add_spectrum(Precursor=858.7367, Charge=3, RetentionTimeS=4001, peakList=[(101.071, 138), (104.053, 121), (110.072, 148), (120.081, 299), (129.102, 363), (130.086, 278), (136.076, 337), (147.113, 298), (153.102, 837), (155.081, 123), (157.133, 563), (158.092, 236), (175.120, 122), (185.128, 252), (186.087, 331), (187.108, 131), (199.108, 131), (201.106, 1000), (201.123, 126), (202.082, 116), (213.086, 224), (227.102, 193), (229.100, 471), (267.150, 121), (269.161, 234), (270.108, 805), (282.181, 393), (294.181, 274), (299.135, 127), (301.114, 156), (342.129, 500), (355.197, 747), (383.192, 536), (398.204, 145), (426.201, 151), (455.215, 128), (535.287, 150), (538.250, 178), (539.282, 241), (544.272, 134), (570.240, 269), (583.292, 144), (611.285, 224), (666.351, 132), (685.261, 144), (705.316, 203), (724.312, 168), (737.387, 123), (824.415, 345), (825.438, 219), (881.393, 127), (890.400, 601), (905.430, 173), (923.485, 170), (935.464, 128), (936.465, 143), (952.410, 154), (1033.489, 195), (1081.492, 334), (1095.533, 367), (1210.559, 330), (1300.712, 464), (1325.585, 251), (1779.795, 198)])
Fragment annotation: y1 +K at 147.113 | y2 +F at 294.181 | y4 +DE at 538.250 | y5 +K at 666.351 | y6 +A at 737.387 | y7 +S at 824.415 | y8 +V at 923.485 | y10 +GD at 1095.533 | y11 +N[Deamidated] at 1210.559 | y12 +D at 1325.585 | y16 at 1779.795 | y16++ at 890.400 | y20++ at 1081.492 | b2 +AL at 185.128 | b3 +P at 282.181 | y1-H2O at 129.102 | y1-NH3 at 130.086 | y16-H2O++ at 881.393 | a2 at 157.133 | PDG internal at 270.108 | PED internal at 342.129 | PDGL internal at 383.192 | LPED internal at 455.215 | PEDID internal at 570.240 | PMPDGL internal at 611.285 | immonium M at 104.053 | immonium F at 120.081
Candidate: ALPMPDGLPEDIDN[Deamidated]GDVSAKDEFK
How sure: firm
Monoisotopic mass: 2573.1843 Da | Precursor mass error: +1.5 ppm | Bond coverage: 14 of 23 | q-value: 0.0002 | Protein match: Eukaryotic translation elongation factor 2 (eEF2, P13060) | Taxon: Drosophila melanogaster

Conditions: Sample species: Drosophila melanogaster. The digestion used trypsin. The mass spectrometer used was Q Exactive, with HCD as the fragmentation method.